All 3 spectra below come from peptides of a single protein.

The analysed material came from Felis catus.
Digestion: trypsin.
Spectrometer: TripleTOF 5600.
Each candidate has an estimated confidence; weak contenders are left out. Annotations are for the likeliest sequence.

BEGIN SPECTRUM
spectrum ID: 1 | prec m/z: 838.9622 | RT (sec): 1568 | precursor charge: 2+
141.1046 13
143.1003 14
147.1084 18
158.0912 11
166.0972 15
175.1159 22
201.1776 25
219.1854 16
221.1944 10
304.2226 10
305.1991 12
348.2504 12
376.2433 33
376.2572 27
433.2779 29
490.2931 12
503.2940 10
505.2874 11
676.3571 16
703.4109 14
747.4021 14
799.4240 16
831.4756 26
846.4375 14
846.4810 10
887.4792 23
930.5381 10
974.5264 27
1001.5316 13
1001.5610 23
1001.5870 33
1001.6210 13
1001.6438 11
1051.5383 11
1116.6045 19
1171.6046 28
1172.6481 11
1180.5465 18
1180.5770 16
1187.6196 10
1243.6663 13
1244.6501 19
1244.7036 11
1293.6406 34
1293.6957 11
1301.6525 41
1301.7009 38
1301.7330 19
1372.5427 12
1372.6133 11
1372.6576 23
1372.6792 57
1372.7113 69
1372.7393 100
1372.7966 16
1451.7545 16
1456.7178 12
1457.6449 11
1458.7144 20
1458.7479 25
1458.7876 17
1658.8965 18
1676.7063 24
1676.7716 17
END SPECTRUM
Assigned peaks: 175.1159 y1 +R, 503.2940 y5, 703.4109 y7 +TV, 831.4756 y8 +Q, 930.5381 y9 +V, 1001.5610 y10 +A, 1116.6045 y11 +D, 1187.6196 y12 +A, 1244.6501 y13 +G, 1301.7009 y14 +G, 376.2433 b1 +(itraq8)-A, 433.2779 b2 +G, 490.2931 b3 +G, 676.3571 b5 +AD, 747.4021 b6 +A, 974.5264 b8 +VQ, 158.0912 y1-17, 1372.7113 b13-17, 348.2504 a1
Top hit: (itraq8)-AGGADAVQTVTGGLR (firm)

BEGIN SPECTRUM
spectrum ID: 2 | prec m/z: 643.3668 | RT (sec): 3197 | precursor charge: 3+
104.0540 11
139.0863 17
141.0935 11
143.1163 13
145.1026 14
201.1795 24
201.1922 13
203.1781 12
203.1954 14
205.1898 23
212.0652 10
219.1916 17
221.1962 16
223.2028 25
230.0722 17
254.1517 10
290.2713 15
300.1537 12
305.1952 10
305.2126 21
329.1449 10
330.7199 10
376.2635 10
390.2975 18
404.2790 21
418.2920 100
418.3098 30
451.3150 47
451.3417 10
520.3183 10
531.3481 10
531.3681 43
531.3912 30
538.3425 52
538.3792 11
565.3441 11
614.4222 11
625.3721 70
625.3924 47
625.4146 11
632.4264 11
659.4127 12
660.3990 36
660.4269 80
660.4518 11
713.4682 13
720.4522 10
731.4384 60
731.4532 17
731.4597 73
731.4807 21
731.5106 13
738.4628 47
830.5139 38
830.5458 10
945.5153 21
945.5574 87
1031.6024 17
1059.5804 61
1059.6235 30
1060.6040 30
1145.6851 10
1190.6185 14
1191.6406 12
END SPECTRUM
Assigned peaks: 451.3150 y1 +K(itraq8), 538.3425 y2 +S, 625.3721 y3 +S, 738.4628 y4 +L, 418.2920 b1 +(itraq8)-L, 531.3912 b2 +I, 660.4269 b3 +E, 731.4597 b4 +A, 830.5139 b5 +V, 945.5574 b6 +D, 1059.5804 b7 +N, 1190.6185 b8 +M, 720.4522 y4-18, 390.2975 a1, 632.4264 a3, 300.1537 internal EAV, 329.1449 internal VDN, 104.0540 Imm-M, 305.2126 intact tag
Top hit: (itraq8)-LIEAVDNMLSSK(itraq8) (firm)

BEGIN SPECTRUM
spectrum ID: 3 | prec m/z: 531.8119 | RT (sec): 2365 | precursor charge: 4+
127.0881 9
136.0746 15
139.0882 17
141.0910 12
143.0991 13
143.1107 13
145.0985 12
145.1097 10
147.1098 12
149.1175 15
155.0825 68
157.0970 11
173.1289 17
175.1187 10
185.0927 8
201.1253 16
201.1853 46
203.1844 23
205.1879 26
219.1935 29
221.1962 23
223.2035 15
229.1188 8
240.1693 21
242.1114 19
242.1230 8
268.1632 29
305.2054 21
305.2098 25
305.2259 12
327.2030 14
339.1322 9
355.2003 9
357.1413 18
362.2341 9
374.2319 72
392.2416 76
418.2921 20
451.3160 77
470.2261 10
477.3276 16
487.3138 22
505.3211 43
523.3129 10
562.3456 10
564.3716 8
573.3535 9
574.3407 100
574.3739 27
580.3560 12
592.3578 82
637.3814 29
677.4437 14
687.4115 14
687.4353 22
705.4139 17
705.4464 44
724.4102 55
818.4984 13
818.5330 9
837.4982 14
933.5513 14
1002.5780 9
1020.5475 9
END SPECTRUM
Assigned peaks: 451.3160 y1 +K(itraq8), 580.3560 y2 +E, 637.3814 y3 +G, 724.4102 y4 +S, 837.4982 y5 +L, 392.2416 b1 +(itraq8)-S, 505.3211 b2 +I, 592.3578 b3 +S, 705.4464 b4 +I, 818.5330 b5 +I, 933.5513 b6 +D, 562.3456 y2-18, 487.3138 b2-18, 574.3407 b3-18, 687.4353 b4-18, 1002.5780 b7-18, 477.3276 a2, 564.3716 a3, 677.4437 a4, 155.0825 internal PG, 157.0970 internal SP-28, 185.0927 internal SP, 229.1188 internal ID, 242.1114 internal SPG, 268.1632 internal PGI, 357.1413 internal DSPG, 305.2098 intact tag
Top hit: (itraq8)-SISIIDSPGILSGEK(itraq8) (firm)

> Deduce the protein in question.
EH domain containing 4 (EHD4, A0ABI7XMM9).

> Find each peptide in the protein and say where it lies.
AGGADAVQTVTGGLR (15-29), SISIIDSPGILSGEK (151-165), LIEAVDNMLSSK (410-421).

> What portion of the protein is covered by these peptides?
Coverage = 42/570 residues = 7%.